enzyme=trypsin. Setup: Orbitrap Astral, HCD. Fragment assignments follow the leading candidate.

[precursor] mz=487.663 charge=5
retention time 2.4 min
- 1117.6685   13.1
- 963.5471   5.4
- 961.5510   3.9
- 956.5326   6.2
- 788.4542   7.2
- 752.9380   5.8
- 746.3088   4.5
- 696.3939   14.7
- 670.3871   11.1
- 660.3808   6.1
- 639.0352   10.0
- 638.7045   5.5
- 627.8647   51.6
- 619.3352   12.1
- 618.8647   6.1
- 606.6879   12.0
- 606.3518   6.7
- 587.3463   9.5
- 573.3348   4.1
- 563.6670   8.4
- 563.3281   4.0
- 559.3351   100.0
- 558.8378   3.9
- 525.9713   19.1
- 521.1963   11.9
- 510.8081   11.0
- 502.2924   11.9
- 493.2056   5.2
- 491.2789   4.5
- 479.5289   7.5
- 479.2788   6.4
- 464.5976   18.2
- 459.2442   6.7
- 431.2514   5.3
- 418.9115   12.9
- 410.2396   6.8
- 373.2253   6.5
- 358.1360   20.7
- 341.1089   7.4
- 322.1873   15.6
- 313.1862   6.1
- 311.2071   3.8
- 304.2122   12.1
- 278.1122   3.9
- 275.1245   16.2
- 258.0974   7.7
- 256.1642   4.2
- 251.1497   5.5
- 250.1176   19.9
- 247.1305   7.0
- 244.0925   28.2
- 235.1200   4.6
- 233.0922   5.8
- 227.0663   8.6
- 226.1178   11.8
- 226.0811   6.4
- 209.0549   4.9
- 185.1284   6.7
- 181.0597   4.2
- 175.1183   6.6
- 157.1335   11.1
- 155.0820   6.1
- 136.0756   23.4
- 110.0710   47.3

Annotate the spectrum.
175.1183 is y1; 304.2122 is y2^2+; 510.8081 is y6^2+; 1117.6685 is y7; 559.3351 is y7^2+; 373.2253 is y7^3+; 627.8647 is y8^2+; 418.9115 is y8^3+; 696.3939 is y9^2+; 464.5976 is y9^3+; 752.9380 is y10^2+; 502.2924 is y10^3+; 788.4542 is y11^2+; 525.9713 is y11^3+; 563.6670 is y12^3+; 587.3463 is y13^3+; 606.3518 is y14^3+; 638.7045 is y15^3+; 244.0925 is b2; 358.1360 is b3; 521.1963 is b4; 746.3088 is b7; 618.8647 is y8-H2O^2+; 226.0811 is b2-H2O; 227.0663 is b2-NH3; 341.1089 is b3-NH3; 493.2056 is a4; 155.0820 is internal PG; 157.1335 is internal AI-CO; 185.1284 is internal AI; 226.1178 is internal PGA; 235.1200 is internal HP; 247.1305 is internal HH-CO; 250.1176 is internal NY-CO; 251.1497 is internal IH; 256.1642 is internal AIA; 275.1245 is internal HH; 278.1122 is internal NY; 313.1862 is internal GAIA; 322.1873 is internal AIH; 410.2396 is internal PGAIA; 459.2442 is internal AIHH; 110.0710 is imm(H); 136.0756 is imm(Y); 606.6879 is y14^3+ 13C; 639.0352 is y15^3+ 13C

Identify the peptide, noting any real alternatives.
  DQNYPGAIAIHHPNVAEK(+304.21)R (99%)

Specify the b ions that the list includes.
b2, b3, b4 and b7.

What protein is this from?
Protease 1 (P15636, Achromobacter lyticus), residues 343 to 361.

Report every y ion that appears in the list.
y1, y2, y6, y7, y8, y9, y10, y11, y12, y13, y14 and y15.

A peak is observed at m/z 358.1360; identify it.
You are looking at b3 at m/z 358.1360, which corresponds to the first 3 residues (DQN), charge 1+.